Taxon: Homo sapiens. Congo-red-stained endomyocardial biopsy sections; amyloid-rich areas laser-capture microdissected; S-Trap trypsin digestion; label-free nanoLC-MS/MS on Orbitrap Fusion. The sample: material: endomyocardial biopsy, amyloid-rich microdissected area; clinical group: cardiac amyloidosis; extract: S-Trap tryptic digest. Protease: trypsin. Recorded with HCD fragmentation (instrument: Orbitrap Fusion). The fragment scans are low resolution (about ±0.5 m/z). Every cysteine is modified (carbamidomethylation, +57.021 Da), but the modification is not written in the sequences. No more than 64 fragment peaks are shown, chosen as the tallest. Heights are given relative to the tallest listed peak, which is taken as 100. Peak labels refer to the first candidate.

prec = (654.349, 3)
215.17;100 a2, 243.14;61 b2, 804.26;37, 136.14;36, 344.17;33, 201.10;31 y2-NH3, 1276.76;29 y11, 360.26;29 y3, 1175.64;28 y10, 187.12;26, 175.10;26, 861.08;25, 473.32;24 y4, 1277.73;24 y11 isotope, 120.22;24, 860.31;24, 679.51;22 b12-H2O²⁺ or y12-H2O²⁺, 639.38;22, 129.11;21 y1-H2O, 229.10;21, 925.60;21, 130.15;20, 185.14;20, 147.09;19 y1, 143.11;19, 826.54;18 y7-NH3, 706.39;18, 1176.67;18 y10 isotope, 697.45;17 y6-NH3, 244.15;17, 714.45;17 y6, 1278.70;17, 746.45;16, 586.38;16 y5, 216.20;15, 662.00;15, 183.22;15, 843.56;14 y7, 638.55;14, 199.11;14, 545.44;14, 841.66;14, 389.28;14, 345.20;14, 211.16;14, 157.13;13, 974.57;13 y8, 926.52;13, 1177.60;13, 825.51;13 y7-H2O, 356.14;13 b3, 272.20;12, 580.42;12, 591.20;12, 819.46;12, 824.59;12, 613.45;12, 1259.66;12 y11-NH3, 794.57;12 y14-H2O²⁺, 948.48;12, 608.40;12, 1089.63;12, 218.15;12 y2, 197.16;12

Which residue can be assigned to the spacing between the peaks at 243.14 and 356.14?
gap=113.00; residue=leucine or isoleucine (L/I); residue mass=113.08

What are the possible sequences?
LELDDVTSNMEQIIK(me)AK (0.90)